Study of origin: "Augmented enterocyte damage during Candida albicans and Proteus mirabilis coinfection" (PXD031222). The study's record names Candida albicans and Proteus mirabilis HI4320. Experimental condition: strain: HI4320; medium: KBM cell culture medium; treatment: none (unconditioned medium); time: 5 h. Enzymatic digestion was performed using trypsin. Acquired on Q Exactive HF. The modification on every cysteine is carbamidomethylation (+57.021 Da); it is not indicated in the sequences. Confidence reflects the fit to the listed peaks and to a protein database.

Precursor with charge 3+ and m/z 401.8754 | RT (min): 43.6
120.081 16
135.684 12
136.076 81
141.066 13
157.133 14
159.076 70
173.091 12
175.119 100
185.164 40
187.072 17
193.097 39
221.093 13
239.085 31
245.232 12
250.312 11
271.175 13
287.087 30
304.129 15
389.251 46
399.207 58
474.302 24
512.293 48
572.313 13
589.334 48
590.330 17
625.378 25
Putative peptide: DAGYTAIISHR
Estimated probability: 99%
Other contenders: nothing close
Calculated monoisotopic mass: 1202.6044 Da
Cleavages seen: 5 of 10
Protein: Enolase (eno, B4EUF7)
Protein's organism: Proteus mirabilis
Observed mass: 1202.604 Da
Residues the ladder does not order: D1-A2, G3-A6, S9-H10
Ion assignments:
| m/z | ion |
|---|---|
| 136.076 | immonium Y |
| 159.076 | a2 |
| 173.091 | int. TA |
| 175.119 | y1 |
| 187.072 | b2 |
| 193.097 | int. GY-CO |
| 221.093 | int. GY |
| 399.207 | y3 |
| 512.293 | y4 |
| 625.378 | y5 |